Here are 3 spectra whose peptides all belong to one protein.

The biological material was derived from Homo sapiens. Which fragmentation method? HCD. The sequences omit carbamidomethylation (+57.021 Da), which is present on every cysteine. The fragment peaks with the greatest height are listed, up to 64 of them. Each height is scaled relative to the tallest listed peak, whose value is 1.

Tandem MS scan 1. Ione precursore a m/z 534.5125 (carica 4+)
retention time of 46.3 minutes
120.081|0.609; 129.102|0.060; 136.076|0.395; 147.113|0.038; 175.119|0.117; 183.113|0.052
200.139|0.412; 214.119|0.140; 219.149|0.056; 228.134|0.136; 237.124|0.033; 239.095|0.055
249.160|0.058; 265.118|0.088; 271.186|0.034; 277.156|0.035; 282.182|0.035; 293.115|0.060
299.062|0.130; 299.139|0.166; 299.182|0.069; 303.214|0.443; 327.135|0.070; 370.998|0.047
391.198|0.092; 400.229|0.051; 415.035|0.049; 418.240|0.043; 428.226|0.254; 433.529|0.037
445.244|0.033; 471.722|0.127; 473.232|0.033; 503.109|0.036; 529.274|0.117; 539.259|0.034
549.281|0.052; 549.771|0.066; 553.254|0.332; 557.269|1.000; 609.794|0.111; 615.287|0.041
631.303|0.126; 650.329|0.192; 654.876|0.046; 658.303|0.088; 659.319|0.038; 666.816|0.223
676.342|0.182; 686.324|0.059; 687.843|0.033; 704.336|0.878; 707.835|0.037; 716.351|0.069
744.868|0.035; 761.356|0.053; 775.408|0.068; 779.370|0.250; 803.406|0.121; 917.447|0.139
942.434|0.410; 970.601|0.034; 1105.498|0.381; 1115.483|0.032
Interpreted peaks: 175.12 is y1 | 303.21 is y2 | 418.24 is y3 | 549.28 is y4 | 650.33 is y5 | 779.37 is y6 | 942.43 is y7 | 471.72 is y7^2 | 1105.50 is y8 | 553.25 is y8^2 | 609.79 is y9^2 | 666.82 is y10^2 | 716.35 is y11^2 | 299.18 is b3 | 428.23 is b4 | 557.27 is b5 | 704.34 is b6 | 803.41 is b7 | 917.45 is b8 | 400.23 is y3-H2O | 761.36 is y6-H2O | 658.30 is y10-NH3^2 | 707.84 is y11-NH3^2 | 539.26 is b5-H2O | 686.32 is b6-H2O | 271.19 is a3 | 529.27 is a5 | 676.34 is a6 | 775.41 is a7 | 200.14 is internal NI-CO | 214.12 is internal VN | 228.13 is internal NI | 249.16 is internal IY-CO | 265.12 is internal YE-CO | 277.16 is internal IY | 293.12 is internal YE | 299.14 is internal YY-CO | 327.14 is internal YY | 391.20 is internal NIY | 120.08 is imm(F) | 136.08 is imm(Y)
Best match: RAAEEFVNIYYETMDKR [99%]

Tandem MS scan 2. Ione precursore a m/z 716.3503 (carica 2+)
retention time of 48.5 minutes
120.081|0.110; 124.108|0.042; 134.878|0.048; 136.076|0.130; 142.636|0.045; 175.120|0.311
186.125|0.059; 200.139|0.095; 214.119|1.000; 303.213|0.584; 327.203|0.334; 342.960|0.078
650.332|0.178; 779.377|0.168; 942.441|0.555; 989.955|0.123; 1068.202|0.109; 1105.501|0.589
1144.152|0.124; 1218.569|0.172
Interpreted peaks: 175.12 is y1 | 303.21 is y2 | 650.33 is y5 | 779.38 is y6 | 942.44 is y7 | 1105.50 is y8 | 1218.57 is y9 | 214.12 is b2 | 327.20 is b3 | 186.13 is a2 | 136.08 is imm(Y)
Best match: VNIYYETMDKR [99%]

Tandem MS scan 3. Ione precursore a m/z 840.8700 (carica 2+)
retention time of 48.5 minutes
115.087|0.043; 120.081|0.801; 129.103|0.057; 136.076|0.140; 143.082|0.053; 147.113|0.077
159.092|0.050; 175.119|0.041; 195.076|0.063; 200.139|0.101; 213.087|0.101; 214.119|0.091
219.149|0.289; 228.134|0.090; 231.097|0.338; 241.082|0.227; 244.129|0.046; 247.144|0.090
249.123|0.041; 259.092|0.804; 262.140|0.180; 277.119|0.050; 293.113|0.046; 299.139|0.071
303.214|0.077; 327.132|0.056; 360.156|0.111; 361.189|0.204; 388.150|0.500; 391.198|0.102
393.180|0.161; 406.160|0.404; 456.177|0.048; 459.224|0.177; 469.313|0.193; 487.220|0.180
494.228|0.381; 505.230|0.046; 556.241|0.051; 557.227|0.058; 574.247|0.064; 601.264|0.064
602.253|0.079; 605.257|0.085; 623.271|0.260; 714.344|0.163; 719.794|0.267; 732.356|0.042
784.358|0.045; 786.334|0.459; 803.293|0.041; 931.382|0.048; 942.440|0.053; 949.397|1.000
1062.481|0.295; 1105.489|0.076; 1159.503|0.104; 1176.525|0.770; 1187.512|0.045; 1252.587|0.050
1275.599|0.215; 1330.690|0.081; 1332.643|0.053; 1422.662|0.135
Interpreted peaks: 147.11 is y1 | 262.14 is y2 | 393.18 is y3 | 494.23 is y4 | 623.27 is y5 | 786.33 is y6 | 949.40 is y7 | 1062.48 is y8 | 1176.53 is y9 | 1275.60 is y10 | 1422.66 is y11 | 259.09 is b2 | 406.16 is b3 | 505.23 is b4 | 732.36 is b6 | 129.10 is y1-H2O | 244.13 is y2-H2O | 605.26 is y5-H2O | 931.38 is y7-H2O | 1159.50 is y9-NH3 | 241.08 is b2-H2O | 388.15 is b3-H2O | 487.22 is b4-H2O | 601.26 is b5-H2O | 714.34 is b6-H2O | 231.10 is a2 | 200.14 is internal NI-CO | 214.12 is internal VN | 219.15 is internal FV-CO | 228.13 is internal NI | 247.14 is internal FV | 249.12 is internal EF-CO | 277.12 is internal EF | 293.11 is internal YE | 299.14 is internal YY-CO | 327.13 is internal YY | 361.19 is internal FVN | 391.20 is internal NIY | 456.18 is internal YYE | 557.23 is internal YYET | 120.08 is imm(F) | 136.08 is imm(Y)
Best match: EEFVNIYYETMDK [90%]

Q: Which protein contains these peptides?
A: NTF2-related export protein 2 (NXT2, Q9NPJ8).

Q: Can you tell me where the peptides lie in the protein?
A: RAAEEFVNIYYETMDKR (16-32), EEFVNIYYETMDK (19-31), VNIYYETMDKR (22-32).

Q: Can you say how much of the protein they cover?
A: 17 of 142 residues covered (12%).